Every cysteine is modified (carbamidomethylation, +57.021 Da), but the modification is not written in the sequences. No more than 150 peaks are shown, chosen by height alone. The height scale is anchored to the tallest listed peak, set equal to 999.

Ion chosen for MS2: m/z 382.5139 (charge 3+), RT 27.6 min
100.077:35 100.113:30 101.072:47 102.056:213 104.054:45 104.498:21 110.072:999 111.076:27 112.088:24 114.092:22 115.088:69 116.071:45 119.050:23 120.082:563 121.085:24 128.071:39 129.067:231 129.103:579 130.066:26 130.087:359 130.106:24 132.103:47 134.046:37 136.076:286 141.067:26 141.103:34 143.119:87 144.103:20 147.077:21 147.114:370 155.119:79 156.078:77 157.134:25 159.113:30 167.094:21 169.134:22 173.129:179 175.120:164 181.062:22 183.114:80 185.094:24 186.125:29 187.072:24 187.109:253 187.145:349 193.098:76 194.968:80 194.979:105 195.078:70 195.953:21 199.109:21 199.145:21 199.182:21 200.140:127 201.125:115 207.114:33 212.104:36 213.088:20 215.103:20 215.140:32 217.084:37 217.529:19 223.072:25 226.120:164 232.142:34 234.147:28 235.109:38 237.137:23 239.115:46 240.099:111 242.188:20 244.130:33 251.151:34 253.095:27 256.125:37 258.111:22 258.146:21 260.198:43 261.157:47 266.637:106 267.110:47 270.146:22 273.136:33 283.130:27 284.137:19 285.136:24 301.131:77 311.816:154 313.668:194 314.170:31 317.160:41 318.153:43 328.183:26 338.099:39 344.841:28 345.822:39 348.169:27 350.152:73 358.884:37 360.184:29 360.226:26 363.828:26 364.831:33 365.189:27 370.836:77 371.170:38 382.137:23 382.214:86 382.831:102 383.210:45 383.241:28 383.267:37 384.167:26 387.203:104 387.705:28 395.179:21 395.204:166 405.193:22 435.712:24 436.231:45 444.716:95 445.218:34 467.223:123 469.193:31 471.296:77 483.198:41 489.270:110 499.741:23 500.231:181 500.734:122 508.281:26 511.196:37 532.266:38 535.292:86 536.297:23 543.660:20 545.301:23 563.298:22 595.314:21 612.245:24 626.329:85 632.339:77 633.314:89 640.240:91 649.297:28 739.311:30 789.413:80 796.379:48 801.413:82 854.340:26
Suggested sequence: QQ[Deamidated]DFHEVNK
Chance of being right: 75%
Lower-ranked matches: Q[Deamidated]QDFHEVNK (20%)
The site of the modification is ambiguous.
Protein: Sciellin (SCEL, O95171)
Location: 27-35
Taxon: Homo sapiens
Peaks accounted for (best match): 110.072 = immonium H | 129.103 = y1-H2O | 120.082 = immonium F | 147.114 = y1 | 130.087 = y1-NH3 | 102.056 = immonium E | 313.668 = y5++ | 500.231 = y8-H2O++ | 500.734 = y8-H2O++ isotope | 240.099 = b2-H2O | 489.270 = y4 | 387.203 = y6++ | 444.716 = y7++ | 640.240 = b5-NH3 | 626.329 = y5 | 101.072 = a1 | 261.157 = y2 | 445.218 = y7++ isotope | 244.130 = y2-NH3 | 314.170 = y5++ isotope | 387.705 = y6++ isotope | 111.076 = immonium H isotope | 360.226 = y3 | 121.085 = immonium F isotope | 435.712 = y7-H2O++ | 130.106 = y1-H2O isotope | 258.111 = b2

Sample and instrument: The origin of the sample is Homo sapiens. The sample: material: saliva; clinical group: healthy; fraction: 2. Protease: trypsin. Fragmentation technique: HCD.